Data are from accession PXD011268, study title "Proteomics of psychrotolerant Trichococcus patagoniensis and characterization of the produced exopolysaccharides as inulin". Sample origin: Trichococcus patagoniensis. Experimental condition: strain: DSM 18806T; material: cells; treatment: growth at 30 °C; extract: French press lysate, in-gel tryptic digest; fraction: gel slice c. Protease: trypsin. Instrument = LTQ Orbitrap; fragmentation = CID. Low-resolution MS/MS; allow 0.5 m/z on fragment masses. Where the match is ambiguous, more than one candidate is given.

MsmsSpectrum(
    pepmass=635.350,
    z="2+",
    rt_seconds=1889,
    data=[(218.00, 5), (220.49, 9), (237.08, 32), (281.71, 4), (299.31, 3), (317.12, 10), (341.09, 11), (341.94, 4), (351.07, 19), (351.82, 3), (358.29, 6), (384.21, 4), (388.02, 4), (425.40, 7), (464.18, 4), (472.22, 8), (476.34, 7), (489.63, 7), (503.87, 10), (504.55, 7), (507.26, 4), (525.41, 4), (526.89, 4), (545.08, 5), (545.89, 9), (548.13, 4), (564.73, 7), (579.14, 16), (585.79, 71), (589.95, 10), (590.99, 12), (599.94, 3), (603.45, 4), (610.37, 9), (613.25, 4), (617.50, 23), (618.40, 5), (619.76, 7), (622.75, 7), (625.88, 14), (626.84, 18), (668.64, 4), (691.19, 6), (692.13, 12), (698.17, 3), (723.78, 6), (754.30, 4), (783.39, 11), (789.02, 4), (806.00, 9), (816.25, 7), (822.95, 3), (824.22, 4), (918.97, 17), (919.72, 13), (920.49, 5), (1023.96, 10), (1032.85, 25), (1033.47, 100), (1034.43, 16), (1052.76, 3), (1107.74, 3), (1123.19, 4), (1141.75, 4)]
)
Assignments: 218.00 y2+ +AK; 317.12 y3+ +V; 1033.47 y9+; 585.79 y10++ +H; 237.08 b2+ +VH; 351.07 b3+ +N; 464.18 b4+ +I; 579.14 b5+ +D
First choice: VHNIDFLNVAK
Estimated confidence: 99%
Mods: none
Share of listed intensity explained: 38%
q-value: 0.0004
From protein: Glycerol operon regulatory protein (C8U37_10381, A0A2T5IPE4)
Protein's organism: Trichococcus patagoniensis
Observed mass: 1268.685 Da
Order taken from the database: F6-N8, A10-K11